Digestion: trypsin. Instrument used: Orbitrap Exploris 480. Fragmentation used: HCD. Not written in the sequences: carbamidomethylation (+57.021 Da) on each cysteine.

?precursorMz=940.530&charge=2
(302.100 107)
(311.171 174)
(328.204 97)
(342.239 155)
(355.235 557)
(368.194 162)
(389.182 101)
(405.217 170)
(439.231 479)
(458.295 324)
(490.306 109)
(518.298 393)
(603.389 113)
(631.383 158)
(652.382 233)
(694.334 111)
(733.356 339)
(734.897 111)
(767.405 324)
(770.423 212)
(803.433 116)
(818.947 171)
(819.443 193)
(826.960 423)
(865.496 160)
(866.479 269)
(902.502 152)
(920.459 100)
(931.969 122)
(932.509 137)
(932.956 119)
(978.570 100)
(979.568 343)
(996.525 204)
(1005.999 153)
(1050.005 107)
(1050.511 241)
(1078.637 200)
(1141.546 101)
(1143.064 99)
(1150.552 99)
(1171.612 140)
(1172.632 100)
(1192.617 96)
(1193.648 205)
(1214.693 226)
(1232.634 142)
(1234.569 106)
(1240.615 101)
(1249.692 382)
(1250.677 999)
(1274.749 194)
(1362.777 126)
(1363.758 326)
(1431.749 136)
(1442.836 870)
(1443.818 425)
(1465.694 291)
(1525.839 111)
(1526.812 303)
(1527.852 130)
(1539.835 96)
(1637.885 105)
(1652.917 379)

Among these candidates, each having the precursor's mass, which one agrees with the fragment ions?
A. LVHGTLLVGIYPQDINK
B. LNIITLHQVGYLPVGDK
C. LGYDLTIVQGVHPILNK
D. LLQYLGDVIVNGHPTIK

It's D: LLQYLGDVIVNGHPTIK. The b and y ion matches total 0 for A, 4 for B, 0 for C and 12 for D.

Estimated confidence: 0.90
Peak identities: 458.295 -> y4+, 652.382 -> y6+, 865.496 -> y8+, 978.570 -> y9+, 1249.692 -> y12+, 1362.777 -> y13+, 1525.839 -> y14+, 355.235 -> b3+, 518.298 -> b4+, 631.383 -> b5+, 803.433 -> b7+, 902.502 -> b8+, 818.947 -> y15-NH3++, 490.306 -> a4+, 603.389 -> a5+, 405.217 -> internal-LQY, 819.443 -> y15-NH3++ iso1